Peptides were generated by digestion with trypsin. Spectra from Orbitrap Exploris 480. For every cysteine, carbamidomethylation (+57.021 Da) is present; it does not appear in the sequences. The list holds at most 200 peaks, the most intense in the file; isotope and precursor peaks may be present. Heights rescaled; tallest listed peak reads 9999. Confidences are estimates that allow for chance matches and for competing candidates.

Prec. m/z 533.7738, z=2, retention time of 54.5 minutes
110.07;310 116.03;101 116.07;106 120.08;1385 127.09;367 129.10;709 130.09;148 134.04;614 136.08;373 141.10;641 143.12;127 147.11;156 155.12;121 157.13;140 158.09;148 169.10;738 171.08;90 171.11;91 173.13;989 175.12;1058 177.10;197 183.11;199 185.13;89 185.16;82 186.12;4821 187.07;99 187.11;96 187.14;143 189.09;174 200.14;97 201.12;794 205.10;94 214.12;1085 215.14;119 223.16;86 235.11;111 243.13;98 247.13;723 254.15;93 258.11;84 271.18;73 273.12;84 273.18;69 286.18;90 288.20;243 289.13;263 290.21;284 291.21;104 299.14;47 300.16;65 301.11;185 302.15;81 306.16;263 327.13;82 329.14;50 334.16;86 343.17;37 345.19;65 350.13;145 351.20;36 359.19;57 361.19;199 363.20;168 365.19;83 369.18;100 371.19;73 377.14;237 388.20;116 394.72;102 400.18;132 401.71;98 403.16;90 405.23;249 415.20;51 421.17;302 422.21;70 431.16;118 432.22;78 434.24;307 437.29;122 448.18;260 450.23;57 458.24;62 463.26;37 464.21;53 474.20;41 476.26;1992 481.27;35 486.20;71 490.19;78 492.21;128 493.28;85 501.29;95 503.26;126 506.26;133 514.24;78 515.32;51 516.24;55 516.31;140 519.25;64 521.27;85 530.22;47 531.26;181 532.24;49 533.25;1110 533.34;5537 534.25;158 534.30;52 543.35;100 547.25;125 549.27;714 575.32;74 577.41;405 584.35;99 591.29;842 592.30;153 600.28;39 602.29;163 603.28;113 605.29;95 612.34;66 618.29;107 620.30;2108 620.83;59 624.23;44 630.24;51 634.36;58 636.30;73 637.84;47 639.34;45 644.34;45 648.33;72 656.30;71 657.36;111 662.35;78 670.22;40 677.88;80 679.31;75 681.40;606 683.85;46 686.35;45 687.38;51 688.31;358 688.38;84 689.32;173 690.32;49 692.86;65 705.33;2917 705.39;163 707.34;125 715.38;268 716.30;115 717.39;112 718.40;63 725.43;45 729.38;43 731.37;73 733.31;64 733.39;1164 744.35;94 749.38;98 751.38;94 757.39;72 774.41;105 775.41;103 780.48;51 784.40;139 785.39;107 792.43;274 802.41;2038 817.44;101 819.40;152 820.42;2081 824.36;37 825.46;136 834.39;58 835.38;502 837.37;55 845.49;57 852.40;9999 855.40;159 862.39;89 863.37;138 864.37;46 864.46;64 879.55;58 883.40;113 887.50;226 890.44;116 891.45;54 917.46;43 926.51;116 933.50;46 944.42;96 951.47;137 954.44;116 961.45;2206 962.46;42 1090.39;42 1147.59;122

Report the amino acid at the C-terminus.
D (aspartate).

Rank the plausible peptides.
KAYADALSLD (99%)

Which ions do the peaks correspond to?
y1-H2O 116.03; y1 134.04; Imm-Y 136.08; b2-NH3 183.11; b2 200.14; y2 247.13; int ADA 258.11; int DAL 300.16; y3 334.16; b3-H2O 345.19; int YAD 350.13; b3 363.20; int ADAL 371.19; b8-H2O(2+) 401.71; int AYAD 421.17; b4 434.24; a5 521.27; b5-H2O 531.26; b5 549.27; b6-H2O 602.29; b6-NH3 603.28; b6 620.30; a7 705.39; b7-H2O 715.38; b7 733.39; a8 792.43; b8-H2O 802.41; b8 820.42; b9 933.50